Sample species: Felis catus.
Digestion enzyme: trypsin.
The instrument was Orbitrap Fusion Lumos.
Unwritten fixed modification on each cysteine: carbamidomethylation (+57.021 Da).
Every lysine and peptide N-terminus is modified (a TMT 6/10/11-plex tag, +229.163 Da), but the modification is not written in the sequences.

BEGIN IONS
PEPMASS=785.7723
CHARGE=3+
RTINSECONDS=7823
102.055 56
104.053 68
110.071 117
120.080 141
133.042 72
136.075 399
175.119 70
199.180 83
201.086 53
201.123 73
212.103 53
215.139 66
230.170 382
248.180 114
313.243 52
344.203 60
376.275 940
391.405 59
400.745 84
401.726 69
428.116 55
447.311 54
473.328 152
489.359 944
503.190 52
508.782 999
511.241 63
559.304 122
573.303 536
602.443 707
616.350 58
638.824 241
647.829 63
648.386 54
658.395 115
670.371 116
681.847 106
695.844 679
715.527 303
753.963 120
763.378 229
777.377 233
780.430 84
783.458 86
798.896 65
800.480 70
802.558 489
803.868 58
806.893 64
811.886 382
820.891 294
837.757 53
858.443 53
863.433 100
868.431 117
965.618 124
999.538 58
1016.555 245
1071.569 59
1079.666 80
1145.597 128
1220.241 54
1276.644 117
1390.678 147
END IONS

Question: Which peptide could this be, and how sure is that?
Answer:
1. RDSVITDEMNYSLILK (99%)

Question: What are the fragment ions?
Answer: {"immonium E": 102.055, "immonium M": 104.053, "immonium Y": 136.075, "int(SL)": 201.123, "int(IT)": 215.139, "whole tag": 230.170, "b4^2": 344.203, "y1": 376.275, "b5^2": 400.745, "y2": 489.359, "b7^2": 508.782, "b8^2": 573.303, "y3": 602.443, "b9^2": 638.824, "y9^2": 670.371, "b10^2": 695.844, "y4": 715.527, "b11^2": 777.377, "b5-NH3": 783.458, "b5": 800.480, "y5": 802.558, "b12-H2O^2": 811.886, "b12^2": 820.891, "b13-H2O^2": 868.431, "y6": 965.618, "b7-NH3": 999.538, "b7": 1016.555, "y7": 1079.666, "b8": 1145.597, "b9": 1276.644, "b10": 1390.678}

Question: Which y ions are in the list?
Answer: y1, y2, y3, y4, y5, y6, y7 and y9.

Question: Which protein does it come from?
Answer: Glutamate--cysteine ligase (GCLC, A0ABI7ZAQ6), residues 595 to 610.

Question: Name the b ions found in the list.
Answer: b4, b5, b7, b8, b9, b10, b11 and b12.

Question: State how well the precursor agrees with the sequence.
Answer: With a calculated m/z of 785.7713, the error comes to +1.2 ppm.